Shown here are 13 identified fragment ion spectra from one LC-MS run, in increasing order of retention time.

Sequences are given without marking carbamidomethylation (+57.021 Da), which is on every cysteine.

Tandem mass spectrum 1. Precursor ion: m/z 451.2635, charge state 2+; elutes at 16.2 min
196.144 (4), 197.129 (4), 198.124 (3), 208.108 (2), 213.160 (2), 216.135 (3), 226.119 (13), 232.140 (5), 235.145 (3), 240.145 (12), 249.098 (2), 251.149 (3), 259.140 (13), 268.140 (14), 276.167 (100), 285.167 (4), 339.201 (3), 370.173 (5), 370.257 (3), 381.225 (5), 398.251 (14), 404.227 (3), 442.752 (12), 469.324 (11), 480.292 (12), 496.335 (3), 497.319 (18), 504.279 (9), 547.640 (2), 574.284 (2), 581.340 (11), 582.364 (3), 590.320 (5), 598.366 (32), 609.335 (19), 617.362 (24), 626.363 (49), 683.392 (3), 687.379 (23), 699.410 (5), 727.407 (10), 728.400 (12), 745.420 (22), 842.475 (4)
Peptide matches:
* RQLVETR, secure
Molecular formula: C37H68N14O12
Precursor error: -1.8 ppm
Bonds covered: 6 of 6
Annotation: y2 = 276.167, b5 = 626.363, a5 = 598.366, y5 = 617.362, y6 = 745.420, b5-NH3 = 609.335, b4 = 497.319, b3 = 398.251, b2-NH3 = 268.140, y2-NH3 = 259.140, p-NH3++ = 442.752, b4-NH3 = 480.292, y6-NH3 = 728.400, a4 = 469.324, b6 = 727.407, y4 = 504.279, b3-NH3 = 381.225, a6 = 699.410, b2 = 285.167, a3 = 370.257, internal-LV = 213.160

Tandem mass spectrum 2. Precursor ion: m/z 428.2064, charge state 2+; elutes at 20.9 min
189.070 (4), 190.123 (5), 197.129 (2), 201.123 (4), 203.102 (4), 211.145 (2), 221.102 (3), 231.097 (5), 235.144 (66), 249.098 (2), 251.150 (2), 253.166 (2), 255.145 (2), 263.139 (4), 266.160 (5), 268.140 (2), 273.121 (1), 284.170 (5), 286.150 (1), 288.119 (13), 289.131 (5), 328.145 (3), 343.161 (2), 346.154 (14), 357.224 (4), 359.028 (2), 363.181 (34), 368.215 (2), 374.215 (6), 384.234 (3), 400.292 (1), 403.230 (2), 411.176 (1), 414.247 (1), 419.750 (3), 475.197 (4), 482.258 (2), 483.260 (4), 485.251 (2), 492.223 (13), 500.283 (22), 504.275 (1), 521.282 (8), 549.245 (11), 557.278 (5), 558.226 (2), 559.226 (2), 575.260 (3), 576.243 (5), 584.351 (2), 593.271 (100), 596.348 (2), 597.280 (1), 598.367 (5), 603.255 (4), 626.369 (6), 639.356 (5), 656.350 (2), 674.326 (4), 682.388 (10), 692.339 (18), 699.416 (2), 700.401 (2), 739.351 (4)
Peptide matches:
* YVTEGMR, secure
Molecular formula: C36H58N10O12S
Precursor error: +3.0 ppm
Bonds covered: 4 of 6
Annotation: y5 = 593.271, a2 = 235.144, y3 = 363.181, y6 = 692.339, y3-NH3 = 346.154, y4 = 492.223, internal-TEG = 288.119, y5-NH3 = 576.243, internal-TE = 231.097, y2-NH3 = 289.131, y6-H2O = 674.326, b2 = 263.139, internal-TE-CO = 203.102, internal-GM = 189.070, y4-NH3 = 475.197, y5-H2O = 575.260
Probable second peptide in the scan: SLRPLDR, charge 2, m/z 428.75; its peaks: b2 = 201.123, b3 = 357.224, y3 = 403.230, y4 = 500.283, b6 = 682.388

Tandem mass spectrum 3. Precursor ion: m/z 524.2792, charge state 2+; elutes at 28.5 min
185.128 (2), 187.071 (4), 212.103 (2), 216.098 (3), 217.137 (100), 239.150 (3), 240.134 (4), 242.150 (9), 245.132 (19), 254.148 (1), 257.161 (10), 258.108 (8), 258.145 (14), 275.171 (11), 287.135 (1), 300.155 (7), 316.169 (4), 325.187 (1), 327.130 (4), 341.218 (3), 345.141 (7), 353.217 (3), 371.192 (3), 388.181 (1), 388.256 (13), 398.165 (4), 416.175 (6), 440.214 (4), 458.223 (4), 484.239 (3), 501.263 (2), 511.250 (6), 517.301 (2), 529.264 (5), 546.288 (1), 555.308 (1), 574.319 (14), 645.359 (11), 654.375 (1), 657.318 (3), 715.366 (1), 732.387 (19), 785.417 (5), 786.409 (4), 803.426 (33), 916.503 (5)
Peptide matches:
* MLASAGELQK, secure
Molecular formula: C44H78N12O15S
Precursor error: +0.8 ppm
Bonds covered: 8 of 9
Annotation: a2 = 217.137, y8 = 803.426, y7 = 732.387, b2 = 245.132, y2-NH3 = 258.145, y5 = 574.319, y3 = 388.256, y2 = 275.171, y6 = 645.359, y2-H2O = 257.161, internal-LQ = 242.150, internal-AGE = 258.108, internal-SAGE = 345.141, internal-GEL = 300.155, y9 = 916.503, y8-H2O = 785.417, b3 = 316.169, internal-GE = 187.071, internal-ELQ = 371.192, internal-SAG = 216.098, y4 = 517.301, internal-LA = 185.128, internal-ASAG = 287.135, y7-NH3 = 715.366

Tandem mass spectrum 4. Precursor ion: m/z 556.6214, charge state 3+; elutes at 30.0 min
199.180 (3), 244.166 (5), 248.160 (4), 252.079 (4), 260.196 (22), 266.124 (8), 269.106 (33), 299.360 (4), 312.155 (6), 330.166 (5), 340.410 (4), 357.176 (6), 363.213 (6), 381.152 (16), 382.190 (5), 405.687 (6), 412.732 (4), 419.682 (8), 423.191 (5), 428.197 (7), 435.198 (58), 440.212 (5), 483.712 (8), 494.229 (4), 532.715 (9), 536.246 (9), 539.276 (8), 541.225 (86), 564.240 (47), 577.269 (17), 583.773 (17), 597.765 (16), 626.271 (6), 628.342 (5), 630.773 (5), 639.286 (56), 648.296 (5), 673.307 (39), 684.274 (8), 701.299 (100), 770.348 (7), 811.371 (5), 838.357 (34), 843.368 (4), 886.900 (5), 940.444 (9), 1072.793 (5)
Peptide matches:
* RYDEHHQDLTLLK, secure
Molecular formula: C73H114N22O23
Precursor error: -0.2 ppm
Bonds covered: 9 of 12
Annotation: b5 = 701.299, b8++ = 541.225, b3 = 435.198, b10-H2O++ = 639.286, b4 = 564.240, a5 = 673.307, b6 = 838.357, y2 = 260.196, internal-HQD = 381.152, b9++ = 597.765, b8-NH3++ = 532.715, a4 = 536.246, b6++ = 419.682, internal-HQ = 266.124, b7++ = 483.712, b5-NH3 = 684.274, internal-DLT-H2O = 312.155, internal-QDL = 357.176, b10++ = 648.296, internal-DLT = 330.166

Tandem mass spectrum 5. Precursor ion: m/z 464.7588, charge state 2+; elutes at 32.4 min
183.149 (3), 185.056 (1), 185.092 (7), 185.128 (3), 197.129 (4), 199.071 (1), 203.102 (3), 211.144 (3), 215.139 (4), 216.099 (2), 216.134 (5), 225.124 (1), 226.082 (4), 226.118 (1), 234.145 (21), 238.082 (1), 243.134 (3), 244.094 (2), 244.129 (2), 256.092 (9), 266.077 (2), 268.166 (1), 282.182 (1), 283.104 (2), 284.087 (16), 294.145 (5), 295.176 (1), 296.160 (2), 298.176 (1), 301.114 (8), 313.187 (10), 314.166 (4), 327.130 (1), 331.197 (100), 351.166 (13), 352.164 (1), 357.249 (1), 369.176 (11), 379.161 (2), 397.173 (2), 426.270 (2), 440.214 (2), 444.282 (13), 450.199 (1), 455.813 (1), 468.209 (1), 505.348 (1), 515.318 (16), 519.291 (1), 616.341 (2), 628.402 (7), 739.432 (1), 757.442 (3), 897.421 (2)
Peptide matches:
* GNELALPSK, secure
Molecular formula: C40H69N11O14
Precursor error: +0.5 ppm
Bonds covered: 6 of 8
Annotation: y3 = 331.197, y2 = 234.145, y5 = 515.318, b3-NH3 = 284.087, y4 = 444.282, y3-H2O = 313.187, b3 = 301.114, y6 = 628.402, internal-PS = 185.092, y2-H2O = 216.134, internal-EL-CO = 215.139, internal-NE-H2O = 226.082, internal-LA = 185.128, internal-LP-CO = 183.149, internal-LP = 211.144, internal-EL = 243.134, y7 = 757.442, b4-NH3 = 397.173, internal-NE = 244.094, y4-H2O = 426.270, b3-H2O = 283.104, internal-NE-CO = 216.099, internal-EL-H2O = 225.124, y7-H2O = 739.432, internal-ALP = 282.182, b5-NH3 = 468.209, internal-LPS = 298.176

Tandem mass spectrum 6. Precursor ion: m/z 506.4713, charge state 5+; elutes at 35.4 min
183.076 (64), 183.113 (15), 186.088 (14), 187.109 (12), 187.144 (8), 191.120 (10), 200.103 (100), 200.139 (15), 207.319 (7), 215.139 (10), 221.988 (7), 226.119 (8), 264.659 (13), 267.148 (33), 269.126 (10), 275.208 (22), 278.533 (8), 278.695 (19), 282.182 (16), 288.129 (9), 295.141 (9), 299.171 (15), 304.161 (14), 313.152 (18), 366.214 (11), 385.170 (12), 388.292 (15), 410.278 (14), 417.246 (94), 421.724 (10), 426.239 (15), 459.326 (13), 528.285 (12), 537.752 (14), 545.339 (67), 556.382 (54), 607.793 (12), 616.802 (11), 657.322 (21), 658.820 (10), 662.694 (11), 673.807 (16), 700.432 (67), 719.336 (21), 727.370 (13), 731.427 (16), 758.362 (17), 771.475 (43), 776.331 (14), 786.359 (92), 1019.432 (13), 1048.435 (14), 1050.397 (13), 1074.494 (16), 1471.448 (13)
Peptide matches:
* AQVSGQGDSLHEHIANLAGSPAIKK, probable
Molecular formula: C108H178N34O36
Precursor error: +2.3 ppm
Bonds covered: 9 of 24
Annotation: b2 = 200.103, y7 = 700.432, b2-NH3 = 183.076, y5 = 556.382, y8 = 771.475, y2 = 275.208, y5++ = 278.695, internal-AGSP = 313.152, b13++ = 673.807, internal-PAI = 282.182, y3 = 388.292, b3 = 299.171, internal-PAIK = 410.278, y4 = 459.326

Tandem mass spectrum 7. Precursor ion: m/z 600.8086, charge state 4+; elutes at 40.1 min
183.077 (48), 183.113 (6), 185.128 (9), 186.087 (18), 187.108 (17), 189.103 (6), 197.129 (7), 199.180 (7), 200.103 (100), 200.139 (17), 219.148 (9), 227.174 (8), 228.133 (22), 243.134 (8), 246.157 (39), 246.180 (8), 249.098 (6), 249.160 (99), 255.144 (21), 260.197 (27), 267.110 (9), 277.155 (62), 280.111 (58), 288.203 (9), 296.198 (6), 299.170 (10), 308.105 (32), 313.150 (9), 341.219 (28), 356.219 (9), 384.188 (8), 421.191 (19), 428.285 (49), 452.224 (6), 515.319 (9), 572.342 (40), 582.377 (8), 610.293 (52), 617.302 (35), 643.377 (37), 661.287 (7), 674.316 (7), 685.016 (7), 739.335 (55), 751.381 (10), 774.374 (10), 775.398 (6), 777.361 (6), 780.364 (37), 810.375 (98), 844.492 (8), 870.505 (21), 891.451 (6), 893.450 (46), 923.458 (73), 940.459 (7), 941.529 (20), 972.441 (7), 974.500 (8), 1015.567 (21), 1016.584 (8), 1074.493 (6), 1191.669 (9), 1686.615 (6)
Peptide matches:
* AQVSGQGDSLHEHIANLAGSPAIK, probable
Molecular formula: C102H166N32O35
Precursor error: -5.8 ppm
Bonds covered: 10 of 23
Annotation: b2 = 200.103, y5-H2O++ = 249.160, b18+++ = 610.293, y4 = 428.285, b2-NH3 = 183.077, y6 = 572.342, y7 = 643.377, y2 = 260.197, y9 = 870.505, y10 = 941.529, b3 = 299.170, internal-AGSP = 313.150, y5 = 515.319, y12 = 1191.669
Probable second peptide in the scan: YLIAEASYGGR, charge 2, m/z 600.31; its peaks: b2 = 277.155, y4 = 452.224, y7 = 739.335, y8 = 810.375, y9 = 923.458

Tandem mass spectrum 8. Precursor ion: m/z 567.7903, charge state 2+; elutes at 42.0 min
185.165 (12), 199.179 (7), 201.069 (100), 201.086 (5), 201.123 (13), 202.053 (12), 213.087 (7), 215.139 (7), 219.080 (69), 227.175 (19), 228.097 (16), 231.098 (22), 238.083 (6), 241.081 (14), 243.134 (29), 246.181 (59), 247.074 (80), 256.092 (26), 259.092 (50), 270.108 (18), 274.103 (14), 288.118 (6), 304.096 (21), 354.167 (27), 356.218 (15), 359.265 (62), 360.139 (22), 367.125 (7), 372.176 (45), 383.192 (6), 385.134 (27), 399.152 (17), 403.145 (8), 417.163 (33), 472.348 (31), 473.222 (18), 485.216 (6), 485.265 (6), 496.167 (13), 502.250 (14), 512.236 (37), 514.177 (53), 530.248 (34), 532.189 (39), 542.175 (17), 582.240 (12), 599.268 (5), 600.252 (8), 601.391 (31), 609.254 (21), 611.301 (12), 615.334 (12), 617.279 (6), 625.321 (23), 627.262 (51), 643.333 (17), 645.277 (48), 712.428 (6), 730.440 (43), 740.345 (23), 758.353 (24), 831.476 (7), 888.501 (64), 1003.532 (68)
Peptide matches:
* MDGTEELLVK, secure
Molecular formula: C48H83N11O18S
Precursor error: +2.0 ppm
Bonds covered: 8 of 9
Annotation: b2 = 247.074, a2 = 219.080, y9 = 1003.532, y8 = 888.501, y3 = 359.265, y2 = 246.181, internal-EEL = 372.176, y6 = 730.440, internal-GTEE = 417.163, y4 = 472.348, y5 = 601.391, internal-EEL-H2O = 354.167, internal-DGT-H2O = 256.092, internal-TEE = 360.139, b3 = 304.096, internal-TEEL = 473.222, internal-GTE-H2O = 270.108, internal-ELL = 356.218, internal-DGT = 274.103, internal-DGTE = 403.145, y7 = 831.476, internal-GTE = 288.118, y6-H2O = 712.428

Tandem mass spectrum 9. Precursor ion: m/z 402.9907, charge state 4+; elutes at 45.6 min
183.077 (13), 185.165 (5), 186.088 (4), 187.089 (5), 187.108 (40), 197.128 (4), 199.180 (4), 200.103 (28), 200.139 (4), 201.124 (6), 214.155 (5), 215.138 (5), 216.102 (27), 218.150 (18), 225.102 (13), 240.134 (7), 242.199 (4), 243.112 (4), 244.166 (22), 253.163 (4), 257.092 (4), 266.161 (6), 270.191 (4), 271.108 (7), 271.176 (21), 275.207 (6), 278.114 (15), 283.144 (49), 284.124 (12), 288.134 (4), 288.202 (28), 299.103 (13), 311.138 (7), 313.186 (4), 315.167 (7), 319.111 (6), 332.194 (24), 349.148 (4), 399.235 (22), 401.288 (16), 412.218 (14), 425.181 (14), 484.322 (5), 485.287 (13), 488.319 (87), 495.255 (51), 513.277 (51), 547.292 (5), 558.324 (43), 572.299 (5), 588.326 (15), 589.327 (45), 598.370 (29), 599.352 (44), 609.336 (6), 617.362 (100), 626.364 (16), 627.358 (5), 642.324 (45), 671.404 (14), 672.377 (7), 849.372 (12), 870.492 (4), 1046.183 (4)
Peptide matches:
* RLENLIAQLPGEKK, secure
Molecular formula: C71H125N21O21
Precursor error: -1.4 ppm
Bonds covered: 8 of 13
Annotation: b4 = 513.277, y5 = 558.324, a5 = 598.370, b3 = 399.235, b5 = 626.364, y6 = 671.404, b5-NH3 = 609.336, y2 = 275.207, b2 = 270.191, y8 = 870.492, b2-NH3 = 253.163, a2 = 242.199

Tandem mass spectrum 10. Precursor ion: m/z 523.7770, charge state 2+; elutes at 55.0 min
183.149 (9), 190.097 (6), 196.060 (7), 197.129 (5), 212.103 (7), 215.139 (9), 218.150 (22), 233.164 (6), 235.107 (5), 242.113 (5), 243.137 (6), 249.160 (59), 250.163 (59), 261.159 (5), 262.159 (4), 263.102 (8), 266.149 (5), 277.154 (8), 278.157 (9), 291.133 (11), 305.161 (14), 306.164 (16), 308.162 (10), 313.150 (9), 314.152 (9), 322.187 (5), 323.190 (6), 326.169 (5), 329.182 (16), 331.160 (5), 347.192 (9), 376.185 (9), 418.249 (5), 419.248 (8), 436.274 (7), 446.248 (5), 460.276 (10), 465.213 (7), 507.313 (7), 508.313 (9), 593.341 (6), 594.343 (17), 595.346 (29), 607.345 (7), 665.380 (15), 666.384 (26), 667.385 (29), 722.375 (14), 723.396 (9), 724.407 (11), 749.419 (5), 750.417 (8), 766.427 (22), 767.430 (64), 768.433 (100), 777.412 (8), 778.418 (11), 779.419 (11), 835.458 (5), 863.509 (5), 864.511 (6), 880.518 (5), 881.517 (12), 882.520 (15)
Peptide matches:
* NPIDFLEAK, probable
Molecular formula: C48H75N11O15
Precursor error: -4.7 ppm
Bonds covered: 6 of 8
Annotation: y2 = 218.150, y3-H2O = 329.182, y6 = 722.375, b3-NH3 = 308.162, y4 = 460.276, y3 = 347.192, y5 = 607.345, b2 = 212.103, y7 = 835.458

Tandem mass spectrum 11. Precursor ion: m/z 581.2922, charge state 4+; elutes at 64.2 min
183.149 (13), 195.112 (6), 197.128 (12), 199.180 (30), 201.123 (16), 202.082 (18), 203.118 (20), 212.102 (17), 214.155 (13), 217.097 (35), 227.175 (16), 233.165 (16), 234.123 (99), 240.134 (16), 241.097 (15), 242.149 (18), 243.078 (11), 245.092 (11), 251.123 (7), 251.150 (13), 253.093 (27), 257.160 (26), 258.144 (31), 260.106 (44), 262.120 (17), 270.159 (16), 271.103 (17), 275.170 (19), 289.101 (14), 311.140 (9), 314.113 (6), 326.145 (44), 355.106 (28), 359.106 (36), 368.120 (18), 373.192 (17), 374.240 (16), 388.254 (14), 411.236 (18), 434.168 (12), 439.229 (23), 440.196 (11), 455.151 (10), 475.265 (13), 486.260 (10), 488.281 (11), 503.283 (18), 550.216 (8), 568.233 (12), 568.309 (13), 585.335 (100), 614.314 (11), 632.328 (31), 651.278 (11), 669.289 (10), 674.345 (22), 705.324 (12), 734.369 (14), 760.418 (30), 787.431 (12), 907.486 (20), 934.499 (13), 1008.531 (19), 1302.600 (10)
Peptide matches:
* NFMQLIHDDSLTFKEDIQK, probable
Molecular formula: C103H160N26O33S
Precursor error: +1.5 ppm
Bonds covered: 8 of 18
Annotation: a2 = 234.123, y2-NH3 = 258.144, y5 = 632.328, y6 = 760.418, y2-H2O = 257.160, y7 = 907.486, y8 = 1008.531, y2 = 275.170, internal-HDD = 368.120, y4 = 503.283, internal-MQL = 373.192, b2 = 262.120, y3 = 388.254, y5-H2O = 614.314, b2-NH3 = 245.092, y4-NH3 = 486.260, internal-HDDS = 455.151

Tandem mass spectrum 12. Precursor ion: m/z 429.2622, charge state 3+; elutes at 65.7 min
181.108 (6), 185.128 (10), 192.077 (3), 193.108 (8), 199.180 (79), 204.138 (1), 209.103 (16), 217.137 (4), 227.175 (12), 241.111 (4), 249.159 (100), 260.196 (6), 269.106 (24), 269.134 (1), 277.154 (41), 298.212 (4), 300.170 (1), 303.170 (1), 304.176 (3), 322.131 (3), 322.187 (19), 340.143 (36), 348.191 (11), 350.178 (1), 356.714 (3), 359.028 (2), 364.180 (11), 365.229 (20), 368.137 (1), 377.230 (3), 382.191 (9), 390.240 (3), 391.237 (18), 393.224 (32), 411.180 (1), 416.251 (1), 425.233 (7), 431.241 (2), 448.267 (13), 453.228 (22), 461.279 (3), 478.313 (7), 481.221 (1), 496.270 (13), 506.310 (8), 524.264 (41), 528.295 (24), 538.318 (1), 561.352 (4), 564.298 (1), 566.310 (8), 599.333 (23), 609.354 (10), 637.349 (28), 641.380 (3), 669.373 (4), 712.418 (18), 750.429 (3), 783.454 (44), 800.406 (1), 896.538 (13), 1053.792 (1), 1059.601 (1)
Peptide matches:
* LIYLALAHMIK, secure
Molecular formula: C62H104N14O13S
Precursor error: +1.5 ppm
Bonds covered: 8 of 10
Annotation: a2 = 199.180, y7 = 783.454, internal-AHM = 340.143, internal-ALAH = 393.224, y4 = 528.295, y5 = 599.333, internal-LAHM = 453.228, internal-LAH = 322.187, y3 = 391.237, y6 = 712.418, y8 = 896.538, b2 = 227.175, internal-YLA = 348.191, internal-HMI = 382.191, y2 = 260.196, internal-LAL = 298.212, internal-IYLA = 461.279, b3 = 390.240, y6++ = 356.714, y5++ = 300.170, y9 = 1059.601

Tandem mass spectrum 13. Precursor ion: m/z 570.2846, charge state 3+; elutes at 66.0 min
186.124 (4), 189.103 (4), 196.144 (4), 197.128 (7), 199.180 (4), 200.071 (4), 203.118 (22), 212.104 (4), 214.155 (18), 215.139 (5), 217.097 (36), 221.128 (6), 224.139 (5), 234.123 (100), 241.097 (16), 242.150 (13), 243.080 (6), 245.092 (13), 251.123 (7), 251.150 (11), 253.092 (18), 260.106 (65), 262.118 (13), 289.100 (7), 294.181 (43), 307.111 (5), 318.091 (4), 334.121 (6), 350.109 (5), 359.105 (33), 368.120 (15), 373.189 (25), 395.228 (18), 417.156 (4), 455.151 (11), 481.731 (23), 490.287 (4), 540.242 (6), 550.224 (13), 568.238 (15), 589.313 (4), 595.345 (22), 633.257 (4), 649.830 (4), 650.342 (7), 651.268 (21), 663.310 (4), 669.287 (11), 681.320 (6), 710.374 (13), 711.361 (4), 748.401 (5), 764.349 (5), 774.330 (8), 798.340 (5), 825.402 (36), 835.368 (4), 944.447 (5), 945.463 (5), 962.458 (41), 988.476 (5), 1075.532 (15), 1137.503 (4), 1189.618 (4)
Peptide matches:
* NFMQLIHDDSLTFK, secure
Molecular formula: C77H117N19O23S
Precursor error: +1.7 ppm
Bonds covered: 8 of 13
Annotation: a2 = 234.123, internal-MQ = 260.106, y2 = 294.181, y8 = 962.458, y7 = 825.402, internal-MQL = 373.189, y8++ = 481.731, y5 = 595.345, y3 = 395.228, internal-HD = 253.092, internal-QL-CO = 214.155, internal-HDD = 368.120, y9 = 1075.532, b2-NH3 = 245.092, internal-QL = 242.150, b2 = 262.118, y6 = 710.374, internal-HDDS = 455.151, internal-IH = 251.150, internal-LT-H2O = 197.128, y8-H2O = 944.447, internal-LT = 215.139, y11-H2O++ = 649.830, internal-DDS = 318.091

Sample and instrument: Enzyme: trypsin. Run on Q Exactive, fragmented with HCD.